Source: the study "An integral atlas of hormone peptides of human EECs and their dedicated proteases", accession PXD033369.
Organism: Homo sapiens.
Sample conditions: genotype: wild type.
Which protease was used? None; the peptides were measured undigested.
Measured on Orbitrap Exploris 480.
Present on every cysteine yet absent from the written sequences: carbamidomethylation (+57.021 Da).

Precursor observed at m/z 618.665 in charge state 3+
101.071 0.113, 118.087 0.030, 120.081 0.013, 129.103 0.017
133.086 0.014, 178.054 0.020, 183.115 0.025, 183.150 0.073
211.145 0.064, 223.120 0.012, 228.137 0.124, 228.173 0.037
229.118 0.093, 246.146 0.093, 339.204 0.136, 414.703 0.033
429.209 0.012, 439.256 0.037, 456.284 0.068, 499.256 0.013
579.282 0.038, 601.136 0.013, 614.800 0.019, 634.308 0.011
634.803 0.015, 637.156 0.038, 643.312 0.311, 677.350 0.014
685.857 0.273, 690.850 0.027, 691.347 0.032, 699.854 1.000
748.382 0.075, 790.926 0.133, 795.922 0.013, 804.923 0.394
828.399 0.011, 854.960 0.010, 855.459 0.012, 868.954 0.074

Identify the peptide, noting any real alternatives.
{"RPSSREDSLEAGLPLQV": "99%"}

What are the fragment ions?
| m/z | ion |
|---|---|
| 101.07 | immonium Q |
| 118.09 | y(1) |
| 183.15 | int LP-28 |
| 211.15 | int LP |
| 228.14 | y(2)-18 |
| 229.12 | y(2)-17 |
| 246.15 | y(2) |
| 339.20 | int PLQ |
| 414.70 | b(7)(2+) |
| 439.26 | y(4)-17 |
| 456.28 | y(4) |
| 579.28 | b(10)(2+) |
| 614.80 | b(11)(2+) |
| 634.31 | b(12)-18(2+) |
| 634.80 | b(12)-17(2+) |
| 643.31 | b(12)(2+) |
| 690.85 | b(13)-18(2+) |
| 691.35 | b(13)-17(2+) |
| 699.85 | b(13)(2+) |
| 748.38 | b(14)(2+) |
| 795.92 | b(15)-18(2+) |
| 804.92 | b(15)(2+) |
| 828.40 | b(7) |
| 868.95 | b(16)(2+) |

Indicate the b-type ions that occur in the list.
b7, b10, b11, b12, b13, b14, b15 and b16.

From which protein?
Chromogranin-A (CHGA, P10645), residues 395 to 411.

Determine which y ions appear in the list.
y1, y2 and y4.

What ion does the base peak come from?
The ion observed at m/z 699.854 is b(13)(2+). It represents the first 13 residues (RPSSREDSLEAGL), charge 2+.